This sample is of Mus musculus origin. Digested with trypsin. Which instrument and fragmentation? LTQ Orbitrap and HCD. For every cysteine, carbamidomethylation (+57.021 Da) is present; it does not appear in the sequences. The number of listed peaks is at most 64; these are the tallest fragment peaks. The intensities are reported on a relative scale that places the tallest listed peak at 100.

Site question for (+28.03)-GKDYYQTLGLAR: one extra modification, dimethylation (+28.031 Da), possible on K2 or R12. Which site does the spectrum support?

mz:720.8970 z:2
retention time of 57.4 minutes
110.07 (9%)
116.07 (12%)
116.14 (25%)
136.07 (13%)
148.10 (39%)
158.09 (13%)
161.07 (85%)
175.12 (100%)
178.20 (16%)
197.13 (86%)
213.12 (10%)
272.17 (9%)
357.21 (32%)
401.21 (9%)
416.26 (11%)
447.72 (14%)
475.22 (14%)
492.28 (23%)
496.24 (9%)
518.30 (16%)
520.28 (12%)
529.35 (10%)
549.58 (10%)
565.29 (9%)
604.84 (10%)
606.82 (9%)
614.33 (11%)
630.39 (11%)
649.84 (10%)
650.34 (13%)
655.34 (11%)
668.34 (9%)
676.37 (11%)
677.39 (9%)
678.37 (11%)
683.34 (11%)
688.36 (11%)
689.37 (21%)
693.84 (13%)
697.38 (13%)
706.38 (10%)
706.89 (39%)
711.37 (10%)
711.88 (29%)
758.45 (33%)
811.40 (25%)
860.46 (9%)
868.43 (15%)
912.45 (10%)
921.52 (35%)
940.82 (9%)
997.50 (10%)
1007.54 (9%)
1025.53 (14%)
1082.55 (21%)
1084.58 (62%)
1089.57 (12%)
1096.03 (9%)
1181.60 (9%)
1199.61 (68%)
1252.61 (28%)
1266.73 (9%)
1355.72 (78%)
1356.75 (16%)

ion(s): y1 at 175.12, y9 at 1084.58 and y10 at 1199.61 | fits: K2 | does not fit: R12. The answer is K2, corresponding to (+28.03)-GK(+28.03)DYYQTLGLAR.

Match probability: 0.90
Peak identities:
mz,ion
136.07,imm Y
158.09,y1-NH3
175.12,y1
357.21,b3
416.26,y4
447.72,b7-H2O++
492.28,a4
520.28,b4
529.35,y5
630.39,y6
655.34,a5
678.37,y11++
683.34,b5
758.45,y7
811.40,b6
912.45,b7
921.52,y8
1025.53,b8
1082.55,b9
1084.58,y9
1181.60,y10-H2O
1199.61,y10
1355.72,y11